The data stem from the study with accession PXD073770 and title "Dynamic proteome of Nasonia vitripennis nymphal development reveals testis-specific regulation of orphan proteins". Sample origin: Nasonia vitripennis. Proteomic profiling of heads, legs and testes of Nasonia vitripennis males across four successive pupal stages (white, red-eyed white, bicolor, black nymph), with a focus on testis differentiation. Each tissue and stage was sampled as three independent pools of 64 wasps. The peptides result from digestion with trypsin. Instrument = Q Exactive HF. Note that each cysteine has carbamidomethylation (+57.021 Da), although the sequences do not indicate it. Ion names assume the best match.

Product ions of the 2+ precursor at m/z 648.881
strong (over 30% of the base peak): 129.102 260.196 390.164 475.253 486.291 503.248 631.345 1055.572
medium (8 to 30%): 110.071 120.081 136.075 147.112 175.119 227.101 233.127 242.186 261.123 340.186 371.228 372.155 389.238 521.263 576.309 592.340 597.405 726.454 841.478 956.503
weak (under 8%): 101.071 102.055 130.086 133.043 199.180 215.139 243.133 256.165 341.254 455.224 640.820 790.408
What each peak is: 175.119 is y1, 597.405 is y5, 726.454 is y6, 841.478 is y7, 956.503 is y8, 1055.572 is y9, 592.340 is y10^2, 242.186 is b2, 341.254 is b3, 340.186 is int EPI, 102.055 is imm E
Proposed sequence: IKVDDEPIVIR
Est. probability: 99%
PTMs: none; Elemental formula: C58H101N15O18; Explained intensity: 23%; Protein: Cytochrome c oxidase subunit VIb (A0A7M7LNL4); Location: 50-60; Taxon: Nasonia vitripennis; Neutral mass: 1295.747 Da